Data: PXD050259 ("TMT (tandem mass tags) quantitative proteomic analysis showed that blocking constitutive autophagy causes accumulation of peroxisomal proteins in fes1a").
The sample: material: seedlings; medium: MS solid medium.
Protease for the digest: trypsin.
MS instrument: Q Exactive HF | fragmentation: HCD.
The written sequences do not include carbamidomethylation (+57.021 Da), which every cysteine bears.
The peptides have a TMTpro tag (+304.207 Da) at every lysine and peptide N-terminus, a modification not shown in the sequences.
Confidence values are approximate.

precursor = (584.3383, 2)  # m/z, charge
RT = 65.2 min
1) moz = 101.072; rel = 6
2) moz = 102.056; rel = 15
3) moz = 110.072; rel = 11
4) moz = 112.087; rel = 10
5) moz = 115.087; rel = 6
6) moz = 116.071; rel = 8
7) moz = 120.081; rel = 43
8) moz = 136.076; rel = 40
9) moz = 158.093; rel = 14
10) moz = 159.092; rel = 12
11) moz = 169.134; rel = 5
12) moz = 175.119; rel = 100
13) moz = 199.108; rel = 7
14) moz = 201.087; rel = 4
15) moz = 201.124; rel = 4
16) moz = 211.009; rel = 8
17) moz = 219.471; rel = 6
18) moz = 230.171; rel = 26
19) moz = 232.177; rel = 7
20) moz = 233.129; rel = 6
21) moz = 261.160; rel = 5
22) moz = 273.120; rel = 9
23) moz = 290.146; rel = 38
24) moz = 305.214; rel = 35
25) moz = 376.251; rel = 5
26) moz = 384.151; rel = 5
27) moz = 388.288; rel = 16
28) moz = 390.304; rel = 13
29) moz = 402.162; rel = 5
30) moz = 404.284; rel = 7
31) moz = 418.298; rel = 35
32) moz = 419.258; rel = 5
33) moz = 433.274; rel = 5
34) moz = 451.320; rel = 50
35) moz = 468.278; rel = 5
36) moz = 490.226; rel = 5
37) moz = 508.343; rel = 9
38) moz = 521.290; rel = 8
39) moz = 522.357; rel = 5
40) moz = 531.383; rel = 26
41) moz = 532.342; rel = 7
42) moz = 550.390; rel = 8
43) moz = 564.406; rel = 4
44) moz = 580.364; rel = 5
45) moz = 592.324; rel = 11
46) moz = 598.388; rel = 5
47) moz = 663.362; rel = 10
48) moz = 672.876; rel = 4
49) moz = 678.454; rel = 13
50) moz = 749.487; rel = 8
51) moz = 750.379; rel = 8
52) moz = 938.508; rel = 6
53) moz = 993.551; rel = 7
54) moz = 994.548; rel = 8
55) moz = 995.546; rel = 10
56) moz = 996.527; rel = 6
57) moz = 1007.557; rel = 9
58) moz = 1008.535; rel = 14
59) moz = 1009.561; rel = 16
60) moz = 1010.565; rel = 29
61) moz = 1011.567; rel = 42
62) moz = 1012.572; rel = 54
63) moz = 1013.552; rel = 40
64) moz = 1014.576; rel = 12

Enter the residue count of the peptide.
Its length is 7 residues.

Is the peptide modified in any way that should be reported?
The answer is no.

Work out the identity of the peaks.
102.056 -> imm(E) | 112.087 -> imm(R-NH3) | 120.081 -> imm(F) | 158.093 -> y1-NH3 | 175.119 -> y1 | 273.120 -> y2-NH3 | 290.146 -> y2 | 305.214 -> cleaved tag | 390.304 -> a1 | 402.162 -> y3-NH3 | 418.298 -> b1 | 490.226 -> y4 | 531.383 -> b2 | 678.454 -> b3 | 749.487 -> b4 | 750.379 -> y6 | 993.551 -> b6 | 994.548 -> b6 isotope | 995.546 -> b6 2nd isotope

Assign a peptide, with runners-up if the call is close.
- LLFAEDR 99%